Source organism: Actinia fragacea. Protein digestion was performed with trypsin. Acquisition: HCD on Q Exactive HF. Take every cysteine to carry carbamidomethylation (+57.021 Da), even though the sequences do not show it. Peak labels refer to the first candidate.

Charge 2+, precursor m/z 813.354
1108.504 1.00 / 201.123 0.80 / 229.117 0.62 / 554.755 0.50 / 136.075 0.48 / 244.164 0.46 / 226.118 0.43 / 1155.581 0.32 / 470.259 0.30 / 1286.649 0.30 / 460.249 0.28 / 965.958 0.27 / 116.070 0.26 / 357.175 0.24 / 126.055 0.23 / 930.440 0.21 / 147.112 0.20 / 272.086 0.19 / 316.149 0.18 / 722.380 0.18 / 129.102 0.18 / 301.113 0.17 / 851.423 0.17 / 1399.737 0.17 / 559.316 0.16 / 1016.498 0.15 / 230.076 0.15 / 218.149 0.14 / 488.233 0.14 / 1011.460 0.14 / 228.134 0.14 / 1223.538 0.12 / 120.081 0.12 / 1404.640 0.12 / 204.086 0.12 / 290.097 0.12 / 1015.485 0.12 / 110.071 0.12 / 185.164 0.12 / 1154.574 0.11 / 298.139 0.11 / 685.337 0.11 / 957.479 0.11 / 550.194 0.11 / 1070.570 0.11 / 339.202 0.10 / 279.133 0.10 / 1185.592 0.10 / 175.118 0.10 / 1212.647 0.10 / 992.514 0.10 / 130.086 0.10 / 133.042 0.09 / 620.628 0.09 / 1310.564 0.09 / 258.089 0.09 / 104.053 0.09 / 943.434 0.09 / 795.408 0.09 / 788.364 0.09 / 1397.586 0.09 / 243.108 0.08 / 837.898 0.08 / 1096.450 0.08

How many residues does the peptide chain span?
The peptide is 14 residues long.

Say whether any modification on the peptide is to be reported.
No reportable modification.

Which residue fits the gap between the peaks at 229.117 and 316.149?
The two peaks differ by 87.032; this matches serine (S), residue mass 87.032.

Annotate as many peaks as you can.
147.112 is y1+ +K | 218.149 is y2+ +A | 460.249 is y4+ +NQ | 559.316 is y5+ +V | 722.380 is y6+ +Y | 851.423 is y7+ +E | 1011.460 is y8+ +C | 1108.504 is y9+ +P | 554.755 is y9++ | 1223.538 is y10+ +D | 1310.564 is y11+ +S | 1397.586 is y12+ +S | 229.117 is b2+ +DL | 316.149 is b3+ +S | 129.102 is y1-H2O+ | 130.086 is y1-NH3+ | 298.139 is b3-H2O+ | 201.123 is a2+ | 243.108 is int. NQ | 258.089 is int. PC | 272.086 is int. SSD-H2O | 290.097 is int. SSD | 550.194 is int. PCEY | 133.042 is Imm-C(cam) | 136.075 is Imm-Y

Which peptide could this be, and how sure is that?
DLSSDPCEYVNQAK
Posterior probability: 0.99

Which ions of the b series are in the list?
b2 and b3.

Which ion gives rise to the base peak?
m/z 1108.504 is due to y9+, that is, the last 9 residues (PCEYVNQAK), charge 1+.

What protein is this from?
Arylsulfatase I-like (LOC116287081, A0A6P8H1M5, Actinia tenebrosa), residues 460 to 473.